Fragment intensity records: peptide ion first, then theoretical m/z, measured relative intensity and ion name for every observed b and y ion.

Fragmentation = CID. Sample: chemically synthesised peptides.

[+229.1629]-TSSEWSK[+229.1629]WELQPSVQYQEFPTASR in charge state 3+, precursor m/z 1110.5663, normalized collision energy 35
418.250;16 b(2),
505.282;16 b(3),
531.289;180 y(5),
632.851;180 b(7)++,
634.325;115 b(4),
678.357;229 y(6),
725.890;98 b(8)++,
755.370;49 y(13)++,
790.411;410 b(9)++,
807.400;82 y(7),
820.404;49 b(5),
846.953;344 b(10)++,
907.436;33 b(6),
910.983;656 b(11)++,
935.458;98 y(8),
959.509;49 b(12)++,
1003.025;82 b(13)++,
1052.559;131 b(14)++,
1098.521;82 y(9),
1116.589;33 b(15)++,
1198.120;82 b(16)++,
1212.131;33 y(18)++,
1226.580;164 y(10),
1255.647;66 y(19)++,
1262.150;115 b(17)++,
1264.694;49 b(7),
1325.648;66 y(11),
1326.671;328 b(18)++,
1400.205;246 b(19)++,
1412.680;66 y(12),
1448.732;16 b(20)++,
1450.773;33 b(8),
1499.255;16 b(21)++,
1500.240;115 y(23)++,
1509.733;1000 y(13),
1534.774;33 b(22)++,
1578.290;115 b(23)++,
1579.816;148 b(9),
1637.792;98 y(14),
1692.900;82 b(10),
1750.876;131 y(15),
1820.958;180 b(11),
1879.918;33 y(16)

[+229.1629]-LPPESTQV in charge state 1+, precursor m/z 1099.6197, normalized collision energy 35
343.254;20 b(1),
660.320;30 y(6),
666.402;50 b(4),
753.434;30 b(5),
757.373;1000 y(7),
854.482;40 b(6),
982.541;80 b(7)

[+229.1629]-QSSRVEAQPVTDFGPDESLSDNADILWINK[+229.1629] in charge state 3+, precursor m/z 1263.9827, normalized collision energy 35
376.276;87 y(1),
490.319;152 y(2),
558.304;109 b(8)++,
603.403;152 y(3),
606.830;22 b(9)++,
656.365;87 b(10)++,
688.394;22 b(4),
706.888;43 b(11)++,
715.896;22 y(10)++,
759.412;22 y(11)++,
764.402;1000 b(12)++,
787.462;22 b(5),
789.482;283 y(4),
815.954;43 y(12)++,
837.936;87 b(13)++,
859.470;22 y(13)++,
866.447;109 b(14)++,
902.566;261 y(5),
916.505;130 b(6),
923.991;65 y(14)++,
972.487;652 b(16)++,
981.505;43 y(15)++,
987.542;65 b(7),
1015.650;261 y(6),
1030.031;65 y(16)++,
1037.008;152 b(17)++,
1058.542;65 y(17)++,
1080.524;43 b(18)++,
1115.601;565 b(8),
1130.677;217 y(7),
1132.076;130 y(18)++,
1137.066;152 b(19)++,
1180.582;239 b(20)++,
1189.589;152 y(19)++,
1201.714;239 y(8),
1212.653;196 b(9),
1238.095;391 b(21)++,
1240.113;261 y(20)++,
1289.647;65 y(21)++,
1295.117;65 b(22)++,
1311.722;174 b(10),
1315.757;326 y(9),
1330.635;174 b(23)++,
1388.149;630 b(24)++,
1412.770;87 b(11),
1430.784;87 y(10),
1444.691;348 b(25)++,
1501.233;109 b(26)++,
1502.243;391 y(25)++,
1517.816;174 y(11),
1527.797;261 b(12),
1551.777;43 y(26)++,
1594.273;109 b(27)++,
1630.900;109 y(12),
1674.865;87 b(13),
1707.836;87 b(29)++,
1716.860;65 y(29)++,
1717.932;217 y(13),
1731.886;87 b(14),
1828.939;22 b(15),
1846.975;217 y(14),
1943.966;43 b(16)

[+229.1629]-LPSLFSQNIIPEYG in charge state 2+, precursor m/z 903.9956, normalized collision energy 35
465.198;570 y(4),
578.282;100 y(5),
640.423;10 b(4),
787.492;30 b(5),
805.409;20 y(7),
874.524;10 b(6),
1002.582;20 b(7),
1020.500;20 y(9),
1229.709;140 b(9),
1342.793;1000 b(10),
1464.737;10 y(13)

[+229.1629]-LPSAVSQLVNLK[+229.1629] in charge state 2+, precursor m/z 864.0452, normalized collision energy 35
343.254;450 b(1),
376.276;210 y(1),
440.307;20 b(2),
489.360;130 y(2),
527.339;60 b(3),
598.376;180 b(4),
603.403;380 y(3),
692.922;90 y(11)++,
697.445;200 b(5),
702.471;280 y(4),
784.477;80 b(6),
815.555;190 y(5),
912.535;120 b(7),
943.614;90 y(6),
1025.619;160 b(8),
1030.646;410 y(7),
1124.688;170 b(9),
1129.714;140 y(8),
1200.751;60 y(9),
1238.731;90 b(10),
1287.783;40 y(10),
1351.815;100 b(11),
1384.836;1000 y(11)

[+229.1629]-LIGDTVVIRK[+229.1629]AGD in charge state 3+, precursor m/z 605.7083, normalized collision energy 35
343.254;100 b(1),
456.338;67 b(2),
513.360;33 b(3),
594.369;1000 y(9)++,
598.882;33 b(9)++,
619.361;100 y(4),
628.387;567 b(4),
680.393;133 y(11)++,
729.434;100 b(5),
736.935;300 y(12)++,
828.503;333 b(6),
927.571;67 b(7)

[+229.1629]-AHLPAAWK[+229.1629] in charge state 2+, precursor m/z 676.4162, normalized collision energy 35
301.207;90 b(1),
376.276;80 y(1),
438.266;310 b(2),
526.316;20 y(7)++,
551.350;460 b(3),
562.355;90 y(2),
633.392;60 y(3),
648.403;50 b(4),
704.429;30 y(4),
719.440;30 b(5),
790.477;40 b(6),
801.482;1000 y(5),
914.566;120 y(6),
976.557;30 b(7),
1051.625;100 y(7)

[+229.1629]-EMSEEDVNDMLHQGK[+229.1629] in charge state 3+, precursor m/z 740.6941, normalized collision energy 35
349.711;390 y(4)++,
359.213;70 b(1),
376.276;150 y(1),
406.253;70 y(5)++,
433.297;990 y(2),
471.773;100 y(6)++,
490.253;90 b(2),
529.287;60 y(7)++,
561.356;1000 y(3),
577.285;90 b(3),
586.308;70 y(8)++,
635.842;240 y(9)++,
693.356;80 y(10)++,
698.415;820 y(4),
706.328;170 b(4),
757.877;30 y(11)++,
811.499;170 y(5),
822.398;50 y(12)++,
830.363;480 b(12)++,
835.370;180 b(5),
865.914;50 y(13)++,
894.393;660 b(13)++,
922.903;140 b(14)++,
931.435;90 y(14)++,
942.539;60 y(6),
950.397;720 b(6),
1049.466;180 b(7),
1057.566;40 y(7),
1163.509;60 b(8),
1171.609;40 y(8),
1278.536;350 b(9),
1409.576;170 b(10),
1522.660;370 b(11)

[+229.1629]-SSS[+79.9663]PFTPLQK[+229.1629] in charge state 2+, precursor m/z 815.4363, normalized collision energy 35
317.202;40 b(1),
376.276;90 y(1),
404.234;20 b(2),
504.334;40 y(2),
571.233;50 b(3),
617.418;10 y(3),
714.471;490 y(4),
1059.640;1000 y(7),
1126.538;20 b(8),
1254.597;30 b(9)

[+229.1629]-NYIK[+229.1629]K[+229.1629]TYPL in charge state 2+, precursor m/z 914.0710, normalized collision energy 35
344.213;20 b(1),
507.276;30 b(2),
620.361;30 b(3),
667.942;120 b(5)++,
718.466;250 b(6)++,
742.468;20 y(8)++,
799.997;1000 b(7)++,
848.524;30 b(8)++,
850.524;40 y(5),
977.618;30 b(4),
1207.781;40 y(6),
1320.865;20 y(7),
1483.929;20 y(8),
1598.987;20 b(7)